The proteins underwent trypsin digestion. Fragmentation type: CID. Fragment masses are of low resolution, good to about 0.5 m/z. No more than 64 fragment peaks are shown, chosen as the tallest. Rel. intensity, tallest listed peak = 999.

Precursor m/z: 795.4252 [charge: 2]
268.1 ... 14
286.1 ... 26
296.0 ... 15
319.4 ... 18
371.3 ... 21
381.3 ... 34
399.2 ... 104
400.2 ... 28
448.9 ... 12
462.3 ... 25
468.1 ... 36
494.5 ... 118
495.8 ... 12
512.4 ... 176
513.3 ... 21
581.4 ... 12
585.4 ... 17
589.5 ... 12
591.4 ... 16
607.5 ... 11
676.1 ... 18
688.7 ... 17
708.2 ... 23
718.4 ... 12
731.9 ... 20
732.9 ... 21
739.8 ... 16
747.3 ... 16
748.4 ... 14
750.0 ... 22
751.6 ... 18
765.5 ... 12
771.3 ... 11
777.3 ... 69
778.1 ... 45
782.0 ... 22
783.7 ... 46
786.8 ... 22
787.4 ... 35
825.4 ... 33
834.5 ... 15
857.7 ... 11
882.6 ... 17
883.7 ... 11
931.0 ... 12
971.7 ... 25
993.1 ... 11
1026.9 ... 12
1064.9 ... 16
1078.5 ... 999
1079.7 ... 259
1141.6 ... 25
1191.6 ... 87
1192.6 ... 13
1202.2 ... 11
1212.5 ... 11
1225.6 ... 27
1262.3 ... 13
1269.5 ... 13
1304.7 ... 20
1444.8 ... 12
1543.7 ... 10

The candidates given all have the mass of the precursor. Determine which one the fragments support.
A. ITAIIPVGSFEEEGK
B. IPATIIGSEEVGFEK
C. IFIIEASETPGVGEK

A, namely ITAIIPVGSFEEEGK.

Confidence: confident, 99%
Labelled peaks: 286.1 -> b3; 371.3 -> a4; 381.3 -> b4-H2O; 399.2 -> b4; 400.2 -> b4 isotope; 462.3 -> y4; 494.5 -> b5-H2O; 512.4 -> b5; 513.3 -> b5 isotope; 765.5 -> b8; 825.4 -> y7; 971.7 -> a10; 1078.5 -> y10; 1079.7 -> y10 isotope; 1191.6 -> y11; 1192.6 -> y11 isotope